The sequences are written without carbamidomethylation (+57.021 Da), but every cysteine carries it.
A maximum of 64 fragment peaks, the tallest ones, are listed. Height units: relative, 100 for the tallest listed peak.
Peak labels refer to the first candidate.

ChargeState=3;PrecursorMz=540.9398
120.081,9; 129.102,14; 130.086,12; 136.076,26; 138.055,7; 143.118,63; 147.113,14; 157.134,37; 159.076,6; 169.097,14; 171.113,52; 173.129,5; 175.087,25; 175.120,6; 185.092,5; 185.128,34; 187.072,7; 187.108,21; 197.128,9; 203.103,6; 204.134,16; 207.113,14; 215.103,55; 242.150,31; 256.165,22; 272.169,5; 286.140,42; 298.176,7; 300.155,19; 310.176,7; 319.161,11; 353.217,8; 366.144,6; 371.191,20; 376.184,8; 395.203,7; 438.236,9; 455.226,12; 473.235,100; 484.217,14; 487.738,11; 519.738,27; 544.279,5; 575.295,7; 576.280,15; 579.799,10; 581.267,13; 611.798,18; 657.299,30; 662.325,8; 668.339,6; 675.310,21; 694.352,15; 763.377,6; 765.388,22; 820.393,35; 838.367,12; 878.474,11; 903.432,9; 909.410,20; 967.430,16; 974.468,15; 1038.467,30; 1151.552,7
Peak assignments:
129.102 → y1-H2O
130.086 → y1-NH3
136.076 → imm. Y
147.113 → y1
187.108 → a2
215.103 → b2
256.165 → internal ALA
286.140 → b3
300.155 → internal DAL
310.176 → y2
371.191 → internal DALA
438.236 → y4
484.217 → y9²⁺
487.738 → y10-CH4SO²⁺
519.738 → y10²⁺
544.279 → y11-CH4SO²⁺
575.295 → y5
576.280 → y11²⁺
579.799 → y12-CH4SO²⁺
611.798 → y12²⁺
662.325 → y6
668.339 → y13²⁺
763.377 → y7
820.393 → y8
903.432 → y9-CH4SO
967.430 → y9
974.468 → y10-CH4SO
1038.467 → y10
1151.552 → y11
Peptide: VDALAIAM[Oxidation]GTSHGAYK
Probability: 99%
Could also be: none found
Modified residues: oxidation on M8
Formula: C70H113N19O23S
Monoisotopic mass: 1619.7977 Da
Error: -0.1 ppm
Cleavages seen: 13 of 15
Stretches of unproven order: V1-D2, G13-A14

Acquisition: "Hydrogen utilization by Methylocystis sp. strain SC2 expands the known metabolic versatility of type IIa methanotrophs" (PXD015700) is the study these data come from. Biological source: Methylocystis hydrogenophila. Conditions of this sample: strain: SC2; material: cells. Proteins were proteolysed with trypsin. Measurements were performed with Q Exactive as the instrument.